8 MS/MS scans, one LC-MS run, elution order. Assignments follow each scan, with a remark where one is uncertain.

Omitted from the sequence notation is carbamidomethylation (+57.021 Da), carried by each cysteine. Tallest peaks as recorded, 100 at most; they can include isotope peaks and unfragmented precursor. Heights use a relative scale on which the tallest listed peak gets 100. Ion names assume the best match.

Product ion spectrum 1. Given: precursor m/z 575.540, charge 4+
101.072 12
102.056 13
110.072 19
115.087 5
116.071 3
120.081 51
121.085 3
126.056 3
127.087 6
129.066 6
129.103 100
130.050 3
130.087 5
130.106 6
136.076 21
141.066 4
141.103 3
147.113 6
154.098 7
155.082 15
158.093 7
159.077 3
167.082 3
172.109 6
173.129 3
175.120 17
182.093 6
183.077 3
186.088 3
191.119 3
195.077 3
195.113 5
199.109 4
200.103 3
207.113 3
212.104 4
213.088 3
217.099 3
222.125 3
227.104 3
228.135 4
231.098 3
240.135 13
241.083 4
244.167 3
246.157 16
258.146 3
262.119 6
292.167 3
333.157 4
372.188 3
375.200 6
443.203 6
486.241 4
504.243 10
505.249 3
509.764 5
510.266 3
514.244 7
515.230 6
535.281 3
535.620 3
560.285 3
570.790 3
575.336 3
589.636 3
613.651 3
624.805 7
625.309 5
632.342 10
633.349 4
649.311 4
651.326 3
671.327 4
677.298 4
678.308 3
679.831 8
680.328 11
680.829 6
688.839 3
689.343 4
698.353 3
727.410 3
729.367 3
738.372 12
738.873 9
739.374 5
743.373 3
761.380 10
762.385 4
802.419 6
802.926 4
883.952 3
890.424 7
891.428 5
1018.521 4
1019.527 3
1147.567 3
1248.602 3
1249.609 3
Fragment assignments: [(175.120, "y1"), (246.157, "y2"), (375.200, "y3"), (504.243, "y4"), (632.342, "y5"), (761.380, "y6"), (890.424, "y7"), (1018.521, "y8"), (509.764, "y8(2+)"), (1147.567, "y9"), (1248.602, "y10"), (624.805, "y10(2+)"), (688.839, "y11(2+)"), (738.372, "y12(2+)"), (802.419, "y13(2+)"), (535.281, "y13(3+)"), (883.952, "y14(2+)"), (589.636, "y14(3+)"), (651.326, "y16(3+)"), (200.103, "b2"), (158.093, "y1-17"), (743.373, "y6-18"), (372.188, "y6-18(2+)"), (679.831, "y11-18(2+)"), (680.328, "y11-17(2+)"), (729.367, "y12-18(2+)"), (182.093, "b2-18"), (183.077, "b2-17"), (443.203, "b4-18"), (514.244, "b5-18"), (515.230, "b5-17"), (101.072, "a1"), (172.109, "a2"), (570.790, "parent-18(4+)"), (186.088, "internal NA"), (213.088, "internal TE-18"), (228.135, "internal VQ"), (231.098, "internal TE"), (240.135, "internal EK-18"), (258.146, "internal EK"), (262.119, "internal FN"), (292.167, "internal YK"), (333.157, "internal AFN"), (102.056, "immonium E"), (120.081, "immonium F"), (136.076, "immonium Y"), (121.085, "immonium F isotope"), (505.249, "y4 isotope"), (510.266, "y8(2+) isotope"), (535.620, "y13(3+) isotope"), (625.309, "y10(2+) isotope"), (633.349, "y5 isotope"), (680.829, "y11-17(2+) isotope"), (689.343, "y11(2+) isotope"), (738.873, "y12(2+) isotope"), (739.374, "y12(2+) 2nd isotope"), (762.385, "y6 isotope"), (802.926, "y13(2+) isotope"), (891.428, "y7 isotope"), (1019.527, "y8 isotope"), (1249.609, "y10 isotope")]
Possible identities:
1) QAFNAYKVQTEKEEKEEAR as its M+1 isotope, probability 90%
Mods: none
Elemental formula: C99H156N28O35
Taxon: Homo sapiens
Measured neutral mass: 2298.131 Da (M+1 peak)

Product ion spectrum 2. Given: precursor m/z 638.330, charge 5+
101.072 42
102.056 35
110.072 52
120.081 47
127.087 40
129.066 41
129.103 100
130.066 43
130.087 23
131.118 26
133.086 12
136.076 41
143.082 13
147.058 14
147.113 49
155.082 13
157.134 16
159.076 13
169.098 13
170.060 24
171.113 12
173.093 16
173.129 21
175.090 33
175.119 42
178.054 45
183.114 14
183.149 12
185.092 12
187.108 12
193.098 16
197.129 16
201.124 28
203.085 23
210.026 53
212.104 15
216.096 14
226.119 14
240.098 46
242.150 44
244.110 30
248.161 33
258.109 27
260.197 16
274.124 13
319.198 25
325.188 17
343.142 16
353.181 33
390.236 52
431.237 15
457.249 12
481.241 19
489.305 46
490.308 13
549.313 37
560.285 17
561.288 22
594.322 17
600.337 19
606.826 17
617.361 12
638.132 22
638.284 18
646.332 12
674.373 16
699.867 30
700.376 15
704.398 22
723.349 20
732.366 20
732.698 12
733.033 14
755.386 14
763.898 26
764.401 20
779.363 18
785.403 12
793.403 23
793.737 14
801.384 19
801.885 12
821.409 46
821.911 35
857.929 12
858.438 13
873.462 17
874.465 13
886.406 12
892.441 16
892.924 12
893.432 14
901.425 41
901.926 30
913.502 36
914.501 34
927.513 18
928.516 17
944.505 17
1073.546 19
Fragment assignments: [(147.113, "y1"), (248.161, "y2"), (319.198, "y3"), (390.236, "y4"), (489.305, "y5"), (617.361, "y6"), (704.398, "y7"), (258.109, "b2"), (129.103, "y1-18"), (130.087, "y1-17"), (187.108, "y4-17(2+)"), (600.337, "y6-17"), (240.098, "b2-18"), (353.181, "b3-18"), (481.241, "b4-18"), (594.322, "b5-18"), (102.056, "a1"), (242.150, "internal VAA"), (101.072, "immonium Q"), (110.072, "immonium H"), (490.308, "y5 isotope")]
Possible identities:
1) EQLQLLEEQHRAALAHSEEVTASQVAATK, probability 90%
Mods: none
Elemental formula: C135H223N41O48
Taxon: Homo sapiens
Measured neutral mass: 3186.614 Da

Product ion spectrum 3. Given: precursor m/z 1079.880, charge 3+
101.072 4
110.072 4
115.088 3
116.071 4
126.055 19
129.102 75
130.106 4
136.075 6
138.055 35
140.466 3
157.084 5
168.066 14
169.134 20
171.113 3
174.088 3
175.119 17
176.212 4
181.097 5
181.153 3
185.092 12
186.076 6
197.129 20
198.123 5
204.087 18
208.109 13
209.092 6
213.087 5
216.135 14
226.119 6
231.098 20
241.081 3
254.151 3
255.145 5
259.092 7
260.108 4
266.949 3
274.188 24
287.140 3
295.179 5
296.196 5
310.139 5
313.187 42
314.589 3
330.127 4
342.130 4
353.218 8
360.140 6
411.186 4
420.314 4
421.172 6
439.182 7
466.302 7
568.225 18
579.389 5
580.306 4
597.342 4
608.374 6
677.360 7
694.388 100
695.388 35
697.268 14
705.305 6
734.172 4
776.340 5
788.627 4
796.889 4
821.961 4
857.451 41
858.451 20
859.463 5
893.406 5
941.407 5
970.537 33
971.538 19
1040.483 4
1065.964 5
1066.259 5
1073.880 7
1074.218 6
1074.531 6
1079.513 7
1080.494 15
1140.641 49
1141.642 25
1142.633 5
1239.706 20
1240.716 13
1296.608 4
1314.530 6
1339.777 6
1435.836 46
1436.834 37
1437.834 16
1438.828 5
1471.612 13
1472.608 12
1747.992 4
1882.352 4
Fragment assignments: [(175.119, "y1"), (274.188, "y2"), (597.342, "y5"), (694.388, "y6"), (857.451, "y7"), (970.537, "y8"), (1140.641, "y10"), (1239.706, "y11"), (1435.836, "y13"), (226.119, "b2"), (580.306, "y5-17"), (677.360, "y6-17"), (208.109, "b2-18"), (209.092, "b2-17"), (310.139, "b3-17"), (439.182, "b4-17"), (568.225, "b5-17"), (697.268, "b6-17"), (1314.530, "b12-17"), (1471.612, "b14-18"), (1040.483, "b20-17(2+)"), (101.072, "a1"), (198.123, "a2"), (1073.880, "parent-17(3+)"), (169.134, "internal PV-28"), (171.113, "internal GI"), (185.092, "internal PS"), (197.129, "internal PV"), (213.087, "internal TE-18"), (216.135, "internal SK"), (231.098, "internal TE"), (241.081, "internal EE-18"), (259.092, "internal EE"), (295.179, "internal PSK-18"), (296.196, "internal PVV"), (313.187, "internal PSK"), (330.127, "internal EEA"), (342.130, "internal TEE-18"), (353.218, "internal PVVG"), (360.140, "internal TEE"), (466.302, "internal PVVGI"), (579.389, "internal PVVGII"), (608.374, "internal PSKPVV"), (136.075, "immonium Y"), (695.388, "y6 isotope"), (858.451, "y7 isotope"), (971.538, "y8 isotope"), (1074.218, "parent-17(3+) isotope"), (1141.642, "y10 isotope"), (1240.716, "y11 isotope"), (1436.834, "y13 isotope"), (1437.834, "y13 2nd isotope"), (1438.828, "y13 3rd isotope"), (1472.608, "b14-18 isotope")]
Possible identities:
1) QPTEEEASSKEDSAPSKPVVGIIYPPPEVR as its M+1 isotope, probability 80%
2) Q(+0.98)PTEEEASSKEDSAPSKPVVGIIYPPPEVR, probability 5%
Deamidation and a 13C precursor both add about 1 Da.
Taxon: Homo sapiens
Measured neutral mass: 3236.618 Da (M+1 peak)

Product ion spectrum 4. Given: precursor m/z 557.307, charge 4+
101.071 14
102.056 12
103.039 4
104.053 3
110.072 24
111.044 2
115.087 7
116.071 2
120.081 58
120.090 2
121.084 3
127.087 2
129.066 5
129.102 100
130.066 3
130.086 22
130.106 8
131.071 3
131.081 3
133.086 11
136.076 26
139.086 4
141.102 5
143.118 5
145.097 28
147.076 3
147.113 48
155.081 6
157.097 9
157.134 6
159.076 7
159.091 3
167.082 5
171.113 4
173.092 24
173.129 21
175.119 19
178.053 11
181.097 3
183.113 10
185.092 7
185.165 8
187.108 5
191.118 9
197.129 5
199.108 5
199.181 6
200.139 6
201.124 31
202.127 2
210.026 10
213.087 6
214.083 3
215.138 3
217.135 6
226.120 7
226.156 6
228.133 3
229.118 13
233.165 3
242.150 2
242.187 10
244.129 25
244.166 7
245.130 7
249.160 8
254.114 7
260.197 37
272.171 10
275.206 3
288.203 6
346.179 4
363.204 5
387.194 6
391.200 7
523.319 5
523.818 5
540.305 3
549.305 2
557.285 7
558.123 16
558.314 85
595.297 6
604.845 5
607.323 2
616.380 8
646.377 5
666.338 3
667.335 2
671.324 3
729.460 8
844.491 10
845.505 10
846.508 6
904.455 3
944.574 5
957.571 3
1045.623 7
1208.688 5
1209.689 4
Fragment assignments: [(147.113, "y1"), (275.206, "y2"), (646.377, "y5"), (845.505, "y7"), (944.574, "y8"), (1045.623, "y9"), (523.319, "y9(2+)"), (1208.688, "y10"), (604.845, "y10(2+)"), (173.092, "b2"), (244.129, "b3"), (391.200, "b4"), (129.102, "y1-18"), (130.086, "y1-17"), (155.081, "b2-18"), (226.120, "b3-18"), (145.097, "a2"), (363.204, "a4"), (102.056, "immonium E"), (120.081, "immonium F"), (136.076, "immonium Y"), (121.084, "immonium F isotope"), (130.106, "y1-18 isotope"), (245.130, "b3 isotope"), (523.818, "y9(2+) isotope"), (846.508, "y7 isotope"), (1209.689, "y10 isotope")]
Possible identities:
1) TAAFPSSSGVIYTVAKEELKK, probability 99%
Mods: none
Elemental formula: C101H164N24O32
Taxon: Homo sapiens
Measured neutral mass: 2225.199 Da

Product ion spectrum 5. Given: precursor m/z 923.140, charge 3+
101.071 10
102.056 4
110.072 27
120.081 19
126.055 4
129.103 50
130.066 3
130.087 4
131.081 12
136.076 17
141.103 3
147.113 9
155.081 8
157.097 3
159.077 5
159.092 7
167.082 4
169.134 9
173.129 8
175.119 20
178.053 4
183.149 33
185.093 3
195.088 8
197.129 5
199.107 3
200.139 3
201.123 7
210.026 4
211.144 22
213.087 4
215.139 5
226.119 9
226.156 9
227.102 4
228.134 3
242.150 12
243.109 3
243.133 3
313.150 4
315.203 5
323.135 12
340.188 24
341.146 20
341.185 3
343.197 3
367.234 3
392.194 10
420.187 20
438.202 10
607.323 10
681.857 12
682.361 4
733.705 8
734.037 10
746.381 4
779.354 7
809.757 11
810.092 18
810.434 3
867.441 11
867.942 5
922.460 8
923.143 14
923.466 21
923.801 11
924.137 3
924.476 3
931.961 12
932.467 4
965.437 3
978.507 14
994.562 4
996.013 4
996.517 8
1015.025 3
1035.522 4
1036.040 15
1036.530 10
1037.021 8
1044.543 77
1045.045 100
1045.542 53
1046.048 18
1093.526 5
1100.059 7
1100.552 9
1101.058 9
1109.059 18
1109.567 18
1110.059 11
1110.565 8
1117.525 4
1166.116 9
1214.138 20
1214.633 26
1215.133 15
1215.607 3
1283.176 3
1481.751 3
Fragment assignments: [(175.119, "y1"), (607.323, "y5"), (978.507, "y8"), (1093.526, "y9"), (681.857, "y11(2+)"), (746.381, "y12(2+)"), (867.441, "y14(2+)"), (931.961, "y15(2+)"), (996.013, "y16(2+)"), (1044.543, "y17(2+)"), (1109.059, "y18(2+)"), (1214.138, "y20(2+)"), (341.146, "b4"), (438.202, "b5"), (1035.522, "y17-18(2+)"), (1036.040, "y17-17(2+)"), (1100.059, "y18-18(2+)"), (323.135, "b4-18"), (420.187, "b5-18"), (155.081, "a2"), (226.119, "a3"), (313.150, "a4"), (340.188, "internal PLE"), (101.071, "immonium Q"), (102.056, "immonium E"), (682.361, "y11(2+) isotope"), (867.942, "y14(2+) isotope"), (932.467, "y15(2+) isotope"), (996.517, "y16(2+) isotope"), (1045.045, "y17(2+) isotope"), (1045.542, "y17(2+) 2nd isotope"), (1046.048, "y17(2+) 3rd isotope"), (1100.552, "y18-18(2+) isotope"), (1101.058, "y18-18(2+) 2nd isotope"), (1109.567, "y18(2+) isotope"), (1110.059, "y18(2+) 2nd isotope"), (1110.565, "y18(2+) 3rd isotope"), (1214.633, "y20(2+) isotope"), (1215.133, "y20(2+) 2nd isotope")]
Possible identities:
1) (-17.03)-QAASPLEPKELEELRDKNESLTMR, probability 99%
Mods: cyclisation to pyroglutamate on the N-terminus
Elemental formula: C117H195N33O42S
Taxon: Homo sapiens
Measured neutral mass: 2766.398 Da

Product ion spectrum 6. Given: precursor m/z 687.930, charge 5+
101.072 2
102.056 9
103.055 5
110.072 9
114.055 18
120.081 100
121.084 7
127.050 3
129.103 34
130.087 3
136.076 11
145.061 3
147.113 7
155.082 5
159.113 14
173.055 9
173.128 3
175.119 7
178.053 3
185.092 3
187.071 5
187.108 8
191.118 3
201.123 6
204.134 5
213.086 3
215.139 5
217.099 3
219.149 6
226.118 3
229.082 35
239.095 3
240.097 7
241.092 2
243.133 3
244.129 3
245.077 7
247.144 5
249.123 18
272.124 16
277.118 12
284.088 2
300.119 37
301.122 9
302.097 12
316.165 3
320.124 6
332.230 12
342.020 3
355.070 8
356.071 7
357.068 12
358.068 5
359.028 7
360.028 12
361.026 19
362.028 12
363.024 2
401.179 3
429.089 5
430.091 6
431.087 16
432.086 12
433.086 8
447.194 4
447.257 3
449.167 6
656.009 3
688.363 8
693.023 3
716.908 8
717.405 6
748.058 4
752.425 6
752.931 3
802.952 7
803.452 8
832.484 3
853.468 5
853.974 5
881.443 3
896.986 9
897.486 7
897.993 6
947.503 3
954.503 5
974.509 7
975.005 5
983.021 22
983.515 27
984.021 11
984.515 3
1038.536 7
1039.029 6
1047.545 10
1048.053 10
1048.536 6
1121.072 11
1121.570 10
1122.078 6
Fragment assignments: [(147.113, "y1"), (204.134, "y2"), (332.230, "y3"), (447.257, "y4"), (832.484, "y7"), (947.503, "y8"), (716.908, "y13(2+)"), (752.425, "y14(2+)"), (802.952, "y15(2+)"), (853.468, "y16(2+)"), (896.986, "y17(2+)"), (954.503, "y18(2+)"), (983.021, "y19(2+)"), (1047.545, "y20(2+)"), (1121.072, "y21(2+)"), (129.103, "y1-18"), (130.087, "y1-17"), (187.108, "y2-17"), (974.509, "y19-17(2+)"), (1038.536, "y20-18(2+)"), (226.118, "internal TAA-18"), (244.129, "internal TAA"), (284.088, "internal GDE-18"), (302.097, "internal GDE"), (320.124, "internal FGD"), (449.167, "internal FGDE"), (102.056, "immonium E"), (120.081, "immonium F"), (121.084, "immonium F isotope"), (717.405, "y13(2+) isotope"), (752.931, "y14(2+) isotope"), (803.452, "y15(2+) isotope"), (853.974, "y16(2+) isotope"), (897.486, "y17(2+) isotope"), (897.993, "y17(2+) 2nd isotope"), (975.005, "y19-17(2+) isotope"), (983.515, "y19(2+) isotope"), (984.021, "y19(2+) 2nd isotope"), (984.515, "y19(2+) 3rd isotope"), (1039.029, "y20-18(2+) isotope"), (1048.053, "y20(2+) isotope"), (1121.570, "y21(2+) isotope"), (1122.078, "y21(2+) 2nd isotope")]
Possible identities:
1) (+43.01)-ADAFGDELFSVFEGDSTTAAGTKKDKEKDKGK, probability 90%
Mods: carbamylation on the N-terminus
Elemental formula: C148H231N39O55
Taxon: Homo sapiens
Measured neutral mass: 3434.614 Da

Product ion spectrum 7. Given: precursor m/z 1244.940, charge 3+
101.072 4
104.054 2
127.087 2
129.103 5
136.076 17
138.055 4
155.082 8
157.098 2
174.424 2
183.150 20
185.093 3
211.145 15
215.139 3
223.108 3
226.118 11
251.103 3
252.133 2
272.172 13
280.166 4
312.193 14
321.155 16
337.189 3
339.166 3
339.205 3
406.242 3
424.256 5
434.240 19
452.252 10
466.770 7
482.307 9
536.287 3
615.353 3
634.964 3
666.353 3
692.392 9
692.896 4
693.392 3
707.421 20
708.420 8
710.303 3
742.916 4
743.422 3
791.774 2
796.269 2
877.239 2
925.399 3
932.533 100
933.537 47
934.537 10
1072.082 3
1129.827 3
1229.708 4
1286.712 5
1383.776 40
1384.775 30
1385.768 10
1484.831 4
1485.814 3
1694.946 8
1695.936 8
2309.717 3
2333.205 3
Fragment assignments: [(272.172, "y2"), (482.307, "y4"), (707.421, "y6"), (932.533, "y9"), (466.770, "y9(2+)"), (1229.708, "y12"), (615.353, "y12(2+)"), (1286.712, "y13"), (1383.776, "y14"), (692.392, "y14(2+)"), (1484.831, "y15"), (742.916, "y15(2+)"), (925.399, "b10-18"), (127.087, "internal PG-28"), (155.082, "internal PG"), (157.098, "internal PS-28"), (183.150, "internal PI-28"), (185.093, "internal PS"), (211.145, "internal PI"), (215.139, "internal IT"), (223.108, "internal SY-28"), (226.118, "internal QP"), (251.103, "internal SY"), (252.133, "internal PGP"), (312.193, "internal PIT"), (339.166, "internal PGPS"), (339.205, "internal QPI"), (452.252, "internal PGPSI"), (101.072, "immonium Q"), (104.054, "immonium M"), (136.076, "immonium Y"), (692.896, "y14(2+) isotope"), (693.392, "y14(2+) 2nd isotope"), (708.420, "y6 isotope"), (743.422, "y15(2+) isotope"), (933.537, "y9 isotope"), (934.537, "y9 2nd isotope"), (1384.775, "y14 isotope"), (1385.768, "y14 2nd isotope")]
Possible identities:
1) GSYSYVAAGSSGNDYDLMAQPITPGPSIPGAPQPIPR as its M+1 isotope, probability 90%
Mods: none
Elemental formula: C165H251N43O54S
Taxon: Homo sapiens
Measured neutral mass: 3731.798 Da (M+1 peak)

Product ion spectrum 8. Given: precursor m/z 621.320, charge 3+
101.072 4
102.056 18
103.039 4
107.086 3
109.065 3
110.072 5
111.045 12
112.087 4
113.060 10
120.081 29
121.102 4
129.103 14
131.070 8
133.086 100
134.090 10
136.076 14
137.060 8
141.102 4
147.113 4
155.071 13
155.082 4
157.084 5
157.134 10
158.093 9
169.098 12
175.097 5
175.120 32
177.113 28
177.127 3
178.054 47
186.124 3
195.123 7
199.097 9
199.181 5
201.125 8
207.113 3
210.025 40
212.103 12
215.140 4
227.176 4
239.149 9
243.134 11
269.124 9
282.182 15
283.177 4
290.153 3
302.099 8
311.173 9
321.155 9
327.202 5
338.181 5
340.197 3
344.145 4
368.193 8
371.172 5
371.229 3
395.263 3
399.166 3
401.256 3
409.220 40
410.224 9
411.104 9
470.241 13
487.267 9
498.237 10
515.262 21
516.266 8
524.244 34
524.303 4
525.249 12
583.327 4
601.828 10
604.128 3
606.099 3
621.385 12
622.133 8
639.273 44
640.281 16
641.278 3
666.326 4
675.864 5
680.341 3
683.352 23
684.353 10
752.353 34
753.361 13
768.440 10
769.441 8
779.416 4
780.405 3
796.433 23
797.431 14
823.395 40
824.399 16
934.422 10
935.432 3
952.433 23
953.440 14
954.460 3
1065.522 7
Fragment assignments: [(175.120, "y1"), (338.181, "y2"), (409.220, "y3"), (524.244, "y4"), (639.273, "y5"), (752.353, "y6"), (823.395, "y7"), (952.433, "y8"), (1065.522, "y9"), (780.405, "y14(2+)"), (515.262, "b5"), (683.352, "b7"), (796.433, "b8"), (158.093, "y1-17"), (321.155, "y2-17"), (934.422, "y8-18"), (399.166, "b4-17"), (498.237, "b5-17"), (666.326, "b7-17"), (779.416, "b8-17"), (487.267, "a5"), (768.440, "a8"), (141.102, "internal PA-28"), (155.082, "internal GP"), (169.098, "internal PA"), (199.181, "internal LL-28"), (212.103, "internal PN"), (215.140, "internal LE-28"), (227.176, "internal LL"), (243.134, "internal LE"), (269.124, "internal GPN"), (282.182, "internal PAL"), (302.099, "internal DDA"), (311.173, "internal PNV"), (344.145, "internal IDD"), (368.193, "internal GPNV"), (395.263, "internal PALL"), (102.056, "immonium E"), (112.087, "immonium R-17"), (120.081, "immonium F"), (136.076, "immonium Y"), (410.224, "y3 isotope"), (516.266, "b5 isotope"), (525.249, "y4 isotope"), (640.281, "y5 isotope"), (684.353, "b7 isotope"), (753.361, "y6 isotope"), (769.441, "a8 isotope"), (797.431, "b8 isotope"), (824.399, "y7 isotope"), (935.432, "y8-18 isotope"), (953.440, "y8 isotope")]
Possible identities:
1) FGPNVPALLEAIDDAYR as its M+1 isotope, probability 90%
Mods: none
Elemental formula: C85H129N21O26
Taxon: Homo sapiens
Measured neutral mass: 1860.938 Da (M+1 peak)

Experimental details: Sample: Homo sapiens. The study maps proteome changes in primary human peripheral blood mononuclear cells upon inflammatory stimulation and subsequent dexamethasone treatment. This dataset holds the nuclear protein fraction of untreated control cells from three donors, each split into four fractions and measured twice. Experimental condition: material: peripheral blood mononuclear cells; treatment: untreated control; extract: nuclear proteins; method: Q Exactive LC-MS/MS. The digesting enzyme was trypsin. Ion dissociation was performed by HCD.